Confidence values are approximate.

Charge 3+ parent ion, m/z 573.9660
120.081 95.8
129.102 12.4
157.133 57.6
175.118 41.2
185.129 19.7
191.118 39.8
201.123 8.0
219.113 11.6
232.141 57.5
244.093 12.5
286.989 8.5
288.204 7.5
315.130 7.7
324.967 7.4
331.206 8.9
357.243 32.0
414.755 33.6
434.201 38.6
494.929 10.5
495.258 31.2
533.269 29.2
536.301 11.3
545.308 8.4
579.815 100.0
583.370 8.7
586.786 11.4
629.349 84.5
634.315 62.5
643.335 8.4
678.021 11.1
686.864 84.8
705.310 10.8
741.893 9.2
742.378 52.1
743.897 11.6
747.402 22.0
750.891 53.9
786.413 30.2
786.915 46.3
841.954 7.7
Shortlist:
- FAQDVSQDDLIRAIK as its M+1 isotope - 85%
- FAQ[+0.9840]DVSQDDLIRAIK - 5%
Mods: none | Monoisotopic mass: 1717.8999 Da | Organism: Homo sapiens
Annotated peaks (first sequence): immonium F (120.081) | a2 (191.118) | b2 (219.113) | y6++ (357.243) | y7++ (414.755) | y9++ (536.301) | y10++ (579.815) | y11++ (629.349) | y12++ (686.864) | y13-H2O++ (741.893) | y13-NH3++ (742.378) | y13++ (750.891) | y14++ (786.413) | y14++ iso1 (786.915)

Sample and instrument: The sample material stems from Homo sapiens. The protease here was trypsin. Spectra were acquired by HCD fragmentation.